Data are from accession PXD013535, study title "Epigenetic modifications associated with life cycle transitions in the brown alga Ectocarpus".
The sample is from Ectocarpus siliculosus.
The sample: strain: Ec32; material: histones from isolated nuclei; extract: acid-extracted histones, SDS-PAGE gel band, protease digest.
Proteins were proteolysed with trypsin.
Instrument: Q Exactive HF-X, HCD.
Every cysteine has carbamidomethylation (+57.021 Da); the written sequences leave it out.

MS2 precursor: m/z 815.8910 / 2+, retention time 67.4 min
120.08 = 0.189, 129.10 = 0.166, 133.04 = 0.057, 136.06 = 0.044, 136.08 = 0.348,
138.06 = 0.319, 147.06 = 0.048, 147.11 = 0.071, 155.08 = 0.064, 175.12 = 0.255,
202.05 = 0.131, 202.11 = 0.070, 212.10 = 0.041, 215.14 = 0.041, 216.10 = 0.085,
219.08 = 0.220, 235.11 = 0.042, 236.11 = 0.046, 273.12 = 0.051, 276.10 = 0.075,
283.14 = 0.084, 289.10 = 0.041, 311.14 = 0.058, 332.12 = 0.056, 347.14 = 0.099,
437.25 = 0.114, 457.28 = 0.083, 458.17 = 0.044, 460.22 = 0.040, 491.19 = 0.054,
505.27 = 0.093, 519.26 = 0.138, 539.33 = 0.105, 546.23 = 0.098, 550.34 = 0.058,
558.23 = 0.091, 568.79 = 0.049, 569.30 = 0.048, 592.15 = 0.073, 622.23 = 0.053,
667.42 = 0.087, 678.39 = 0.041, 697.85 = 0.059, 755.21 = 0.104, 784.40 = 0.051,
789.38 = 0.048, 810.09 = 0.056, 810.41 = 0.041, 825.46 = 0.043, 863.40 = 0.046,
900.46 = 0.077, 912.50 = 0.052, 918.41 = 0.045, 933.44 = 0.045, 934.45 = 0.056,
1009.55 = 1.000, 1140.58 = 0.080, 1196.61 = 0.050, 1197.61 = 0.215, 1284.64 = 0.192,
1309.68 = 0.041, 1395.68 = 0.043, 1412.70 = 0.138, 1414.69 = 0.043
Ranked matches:
#1 AM[+15.9949]QSGMPSFQIYVR	very strong, 99%
Explained intensity: 60%; Cleavages seen: 11 of 13; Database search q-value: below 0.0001; From protein: Uncharacterized protein (Esi_0245_0008, D7FT52); Residues: 92-105; Residues whose order the peaks leave open: A1-M2, Y12-V13
Explained peaks:
  120.08 immonium F
  136.08 immonium Y
  155.08 b2-64
  175.12 y1
  216.10 QS internal
  219.08 b2
  235.11 SF internal
  273.12 QSG internal
  276.10 M[+15.9949]Q internal
  283.14 b3-64
  347.14 b3
  437.25 y3
  460.22 PSFQ internal
  491.19 b5
  505.27 y8^2
  550.34 y4
  558.23 b6-64
  622.23 b6
  678.39 y5
  697.85 y12-18^2
  825.46 y6
  912.50 y7
  1009.55 y8
  1140.58 y9
  1197.61 y10
  1284.64 y11
  1395.68 y12-17
  1412.70 y12